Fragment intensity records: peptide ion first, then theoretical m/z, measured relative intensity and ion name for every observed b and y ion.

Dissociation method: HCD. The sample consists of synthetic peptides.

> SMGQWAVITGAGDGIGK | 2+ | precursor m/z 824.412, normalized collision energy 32
147.113 9 = y1
204.134 27 = y2
219.080 50 = b2
276.101 10 = b3
317.218 6 = y3
374.240 44 = y4
404.160 26 = b4
489.267 11 = y5
546.288 34 = y6
590.239 22 = b5
617.325 15 = y7
661.276 22 = b6
674.347 63 = y8
760.345 12 = b7
775.394 93 = y9
873.429 5 = b8
888.479 100 = y10
974.476 2 = b9
987.547 71 = y11
1058.584 73 = y12
1159.556 2 = b12
1244.663 38 = y13
1429.743 6 = y15

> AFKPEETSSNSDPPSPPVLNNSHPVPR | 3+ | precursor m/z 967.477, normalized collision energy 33
175.119 4 = y1
219.113 2 = b2
272.172 15 = y2
347.208 1 = b3
371.240 3 = y3
444.261 2 = b4
460.738 1 = y8^2+
468.293 33 = y4
517.281 4 = y9^2+
573.303 3 = b5
605.352 7 = y5
615.341 14 = y11^2+
663.867 100 = y12^2+
692.384 5 = y6
702.346 4 = b6
707.383 5 = y13^2+
744.336 1 = b14^2+
755.910 7 = y14^2+
803.393 4 = b7
804.436 94 = y15^2+
806.427 5 = y7
890.425 3 = b8
920.470 13 = y8
977.457 3 = b9
1033.554 13 = y9
1091.500 2 = b10
1132.622 6 = y10
1178.532 2 = b11
1229.675 24 = y11
1293.559 33 = b12
1326.728 41 = y12
1390.612 1 = b13
1413.760 12 = y13
1510.812 15 = y14
1574.697 4 = b15
1607.865 14 = y15

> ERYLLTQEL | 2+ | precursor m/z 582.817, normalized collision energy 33
132.102 43 = y1
261.145 8 = y2
281.653 1 = b4^2+
286.151 12 = b2
338.195 2 = b5^2+
388.719 8 = b6^2+
389.203 4 = y3
449.214 11 = b3
452.748 2 = b7^2+
490.251 3 = y4
517.269 6 = b8^2+
562.298 53 = b4
603.335 1 = y5
675.382 100 = b5
716.419 1 = y6
776.430 45 = b6
904.489 65 = b7
1033.531 30 = b8

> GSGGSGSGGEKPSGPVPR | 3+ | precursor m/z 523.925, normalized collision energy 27
145.061 19 = b2
175.119 1 = y1
202.082 5 = b3
234.650 1 = y4^2+
259.104 7 = b4
272.172 2 = y2
346.136 8 = b5
355.203 15 = y7^2+
403.157 1 = b6
419.251 3 = y8^2+
468.293 3 = y4
483.772 1 = y9^2+
490.189 1 = b7
525.314 4 = y5
540.793 39 = y11^2+
584.309 29 = y12^2+
612.346 3 = y6
612.820 73 = y13^2+
656.336 45 = y14^2+
684.847 43 = y15^2+
709.399 18 = y7
713.358 100 = y16^2+
837.494 1 = y8
861.370 2 = b11

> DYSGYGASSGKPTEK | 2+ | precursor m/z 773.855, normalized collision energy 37
147.113 10 = y1
276.155 13 = y2
279.098 46 = b2
366.130 10 = b3
377.203 10 = y3
417.222 4 = y8^2+
423.151 14 = b4
452.740 3 = y9^2+
474.256 100 = y4
481.251 7 = y10^2+
562.783 6 = y11^2+
586.214 1 = b5
591.293 3 = y12^2+
602.351 7 = y5
634.810 4 = y13^2+
643.236 2 = b6
659.372 17 = y6
746.404 17 = y7
833.436 32 = y8
904.473 14 = y9
961.495 50 = y10
1124.558 7 = y11
1181.580 10 = y12
1268.612 11 = y13

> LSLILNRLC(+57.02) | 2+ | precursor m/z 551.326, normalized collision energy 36
179.048 8 = y1
201.123 21 = b2
292.133 4 = y2
314.207 8 = b3
427.292 2 = b4
448.234 5 = y3
562.277 31 = y4
675.361 100 = y5
788.445 60 = y6
810.520 5 = b7
901.529 25 = y7
923.604 1 = b8
988.561 30 = y8

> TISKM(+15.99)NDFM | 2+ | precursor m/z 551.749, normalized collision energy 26
150.058 20 = y1
215.139 38 = b2
297.127 11 = y2
302.171 3 = b3
403.689 14 = b7^2+
477.223 7 = b8^2+
501.225 5 = y8^2+
577.301 2 = b5
691.344 3 = b6
801.327 5 = y6
806.371 27 = b7
888.359 100 = y7
953.440 12 = b8

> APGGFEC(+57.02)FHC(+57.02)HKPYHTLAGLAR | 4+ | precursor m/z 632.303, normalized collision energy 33
169.097 31 = b2
175.119 26 = y1
226.119 20 = b3
416.262 14 = y4
419.748 26 = y8^2+
487.299 45 = y5
549.806 28 = y10^2+
554.288 7 = y14^3+
600.383 36 = y6
613.854 14 = y11^2+
656.654 10 = y16^3+
682.383 7 = y12^2+
699.668 12 = y17^3+
701.430 42 = y7
748.691 8 = y18^3+
762.399 19 = y13^2+
767.698 22 = y19^3+
786.706 100 = y20^3+
819.056 10 = y21^3+
830.928 11 = y14^2+
838.489 17 = y8
904.462 9 = y15^2+
984.478 14 = y16^2+
1001.553 9 = y9
1048.999 6 = y17^2+
1098.605 40 = y10

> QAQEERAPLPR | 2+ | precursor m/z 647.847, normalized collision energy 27
175.119 57 = y1
272.172 79 = y2
355.227 57 = y6^2+
419.748 78 = y7^2+
482.309 64 = y4
553.346 60 = y5
709.447 49 = y6
813.385 26 = b7
1023.522 100 = b9
1120.575 26 = b10

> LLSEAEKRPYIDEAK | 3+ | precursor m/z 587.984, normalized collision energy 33
147.113 13 = y1
218.150 19 = y2
227.175 14 = b2
314.207 2 = b3
347.193 7 = y3
443.250 1 = b4
462.219 5 = y4
496.264 1 = y8^2+
560.311 9 = y9^2+
575.304 1 = y5
624.833 3 = y10^2+
643.330 1 = b6
660.351 17 = y11^2+
708.380 2 = b12^2+
724.873 10 = y12^2+
738.367 1 = y6
768.389 100 = y13^2+
772.901 2 = b13^2+
808.420 1 = b14^2+
824.931 22 = y14^2+
835.420 4 = y7
991.521 2 = y8
1119.616 1 = y9
1248.658 1 = y10

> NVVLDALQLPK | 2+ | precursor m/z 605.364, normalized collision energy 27
147.113 2 = y1
214.119 100 = b2
244.166 20 = y2
313.187 58 = b3
357.250 10 = y3
392.732 1 = y7^2+
426.271 6 = b4
449.274 2 = y8^2+
485.308 7 = y4
498.808 4 = y9^2+
541.298 7 = b5
548.342 1 = y10^2+
598.392 7 = y5
612.335 3 = b6
669.429 12 = y6
725.419 2 = b7
784.456 37 = y7
853.478 1 = b8
897.540 66 = y8
966.562 2 = b9
996.609 85 = y9
1095.677 1 = y10

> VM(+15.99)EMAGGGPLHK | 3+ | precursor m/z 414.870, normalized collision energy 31
147.113 85 = y1
247.111 26 = b2
247.658 40 = y4^2+
276.169 28 = y5^2+
284.172 69 = y2
304.679 34 = y6^2+
333.190 49 = y7^2+
368.709 22 = y8^2+
376.154 82 = b3
434.229 20 = y9^2+
494.309 57 = y4
498.750 12 = y10^2+
507.194 37 = b4
551.330 33 = y5
572.268 31 = y11^2+
608.352 41 = y6
665.373 100 = y7
736.410 72 = y8
867.451 26 = y9